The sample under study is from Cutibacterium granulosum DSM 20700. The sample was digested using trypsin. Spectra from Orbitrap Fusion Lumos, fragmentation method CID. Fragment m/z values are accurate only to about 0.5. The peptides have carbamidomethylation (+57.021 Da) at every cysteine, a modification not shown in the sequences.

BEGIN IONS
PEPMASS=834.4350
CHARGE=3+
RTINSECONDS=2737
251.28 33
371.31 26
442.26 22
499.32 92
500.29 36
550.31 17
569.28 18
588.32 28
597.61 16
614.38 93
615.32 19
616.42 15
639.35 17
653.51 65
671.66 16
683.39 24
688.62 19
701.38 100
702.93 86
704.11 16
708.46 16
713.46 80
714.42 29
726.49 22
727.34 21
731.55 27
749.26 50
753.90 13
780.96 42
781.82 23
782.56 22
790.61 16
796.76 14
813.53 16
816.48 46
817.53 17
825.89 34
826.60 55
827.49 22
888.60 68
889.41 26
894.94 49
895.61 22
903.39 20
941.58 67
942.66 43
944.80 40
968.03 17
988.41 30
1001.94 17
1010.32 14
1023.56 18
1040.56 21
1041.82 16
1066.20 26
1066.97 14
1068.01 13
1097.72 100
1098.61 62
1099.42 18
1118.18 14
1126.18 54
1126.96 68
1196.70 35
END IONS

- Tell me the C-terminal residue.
  That is arginine (R).

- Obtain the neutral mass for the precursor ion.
  2500.283 Da [(m/z − 1.00728) × 3].

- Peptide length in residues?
  Length: 24 residues.

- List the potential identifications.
  LHETSPTHAM(ox)ALVGVDLVDGAPVR 99%

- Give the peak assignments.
  251.28 → b2
371.31 → y3
442.26 → y4
499.32 → y5
500.29 → y5 iso1
550.31 → b5-18
614.38 → y6
615.32 → y6 iso1
653.51 → b12^2+
702.93 → b13^2+
713.46 → y7
714.42 → y7 iso1
731.55 → b14^2+
780.96 → b15^2+
826.60 → y8
827.49 → y8 iso1
894.94 → b17^2+
903.39 → b8
941.58 → y9
942.66 → y9 iso1
944.80 → b18^2+
1001.94 → b19^2+ or y20-18^2+
1040.56 → y10
1066.20 → b21^2+
1097.72 → y11
1098.61 → y11 iso1
1126.18 → y22^2+
1196.70 → y12

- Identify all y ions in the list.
  y3, y4, y5, y6, y7, y8, y9, y10, y11, y12 and y22.

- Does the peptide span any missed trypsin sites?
  No site was missed.